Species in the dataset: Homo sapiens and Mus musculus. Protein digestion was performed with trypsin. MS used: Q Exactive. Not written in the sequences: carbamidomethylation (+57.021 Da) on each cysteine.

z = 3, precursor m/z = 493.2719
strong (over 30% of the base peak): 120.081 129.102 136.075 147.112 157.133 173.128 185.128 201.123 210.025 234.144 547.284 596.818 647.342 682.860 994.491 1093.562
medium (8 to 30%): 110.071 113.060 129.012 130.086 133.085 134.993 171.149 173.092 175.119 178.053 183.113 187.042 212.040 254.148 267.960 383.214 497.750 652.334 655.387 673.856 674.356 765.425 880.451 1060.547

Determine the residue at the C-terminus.
K, lysine.

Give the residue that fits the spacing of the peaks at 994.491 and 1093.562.
A difference of 99.071 is observed; it matches valine (V), residue mass 99.068.

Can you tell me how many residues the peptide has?
Residue count: 13.

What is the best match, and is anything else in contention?
LATVVNDERFVSK (confidence 99%)

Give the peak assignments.
120.081: immonium F
129.102: y1-H2O
130.086: y1-NH3
147.112: y1
157.133: a2
173.092: internal-AT
173.128: internal-TV-CO
183.113: internal-TV-H2O
185.128: b2
201.123: internal-TV
234.144: y2
383.214: y6^2
497.750: y8^2
547.284: y9^2
596.818: y10^2
647.342: y11^2
673.856: y12-H2O^2
674.356: y12-H2O^2 isotope
682.860: y12^2
765.425: y6
880.451: y7
994.491: y8
1093.562: y9

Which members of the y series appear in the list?
y1, y2, y6, y7, y8, y9, y10, y11 and y12.

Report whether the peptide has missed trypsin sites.
The peptide has 1, after R9.